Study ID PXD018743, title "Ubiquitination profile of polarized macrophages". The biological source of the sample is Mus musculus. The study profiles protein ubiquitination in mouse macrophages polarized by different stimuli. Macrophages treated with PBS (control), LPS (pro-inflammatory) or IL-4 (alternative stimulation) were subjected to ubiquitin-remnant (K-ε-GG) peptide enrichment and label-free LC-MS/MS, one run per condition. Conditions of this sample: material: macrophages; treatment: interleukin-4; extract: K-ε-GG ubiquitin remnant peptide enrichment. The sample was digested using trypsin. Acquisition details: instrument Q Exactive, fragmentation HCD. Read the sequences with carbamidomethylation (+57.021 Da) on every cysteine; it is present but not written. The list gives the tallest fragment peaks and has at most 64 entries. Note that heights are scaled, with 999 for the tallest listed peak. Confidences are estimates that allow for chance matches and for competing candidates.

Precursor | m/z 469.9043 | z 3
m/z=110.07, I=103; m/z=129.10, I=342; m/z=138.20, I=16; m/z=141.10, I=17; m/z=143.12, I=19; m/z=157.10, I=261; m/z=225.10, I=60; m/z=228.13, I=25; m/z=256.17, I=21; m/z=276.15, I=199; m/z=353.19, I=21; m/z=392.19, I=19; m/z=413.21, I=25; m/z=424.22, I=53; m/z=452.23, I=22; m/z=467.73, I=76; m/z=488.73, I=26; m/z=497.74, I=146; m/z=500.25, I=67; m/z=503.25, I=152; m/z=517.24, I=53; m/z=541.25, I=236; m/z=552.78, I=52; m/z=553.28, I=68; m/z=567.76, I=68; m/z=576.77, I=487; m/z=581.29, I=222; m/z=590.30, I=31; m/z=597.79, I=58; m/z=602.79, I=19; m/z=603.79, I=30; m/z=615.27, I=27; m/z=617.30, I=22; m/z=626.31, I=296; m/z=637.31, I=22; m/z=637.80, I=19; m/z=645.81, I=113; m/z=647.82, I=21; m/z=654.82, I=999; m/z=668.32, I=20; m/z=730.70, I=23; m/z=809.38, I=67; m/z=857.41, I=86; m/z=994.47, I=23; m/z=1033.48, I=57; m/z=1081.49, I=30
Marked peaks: 110.07 immonium H, 129.10 a2, 157.10 b2, 225.10 int(SH), 228.13 int(GVA), 256.17 b3, 276.15 y2, 353.19 int(SHK), 413.21 y3, 488.73 y7-18^2+, 497.74 y7^2+, 500.25 y4, 541.25 y8^2+, 567.76 y9-18^2+, 576.77 y9^2+, 615.27 y5, 617.30 y10-18^2+, 626.31 y10^2+, 645.81 y11-18^2+, 654.82 y11^2+, 857.41 y6, 994.47 y7, 1081.49 y8
Best candidate: VGVASHK[GG]DSHKE (prob. 99%)
PTMs: a diglycine remnant of ubiquitin on K7 | Chemical formula: C58H94N20O21 | Monoisotopic mass: 1406.6902 Da | Error: +0.6 ppm | Intensity explained: 76% | Bonds covered: 10 of 11 | Taxon: Mus musculus | Residues the ladder does not order: K11-E12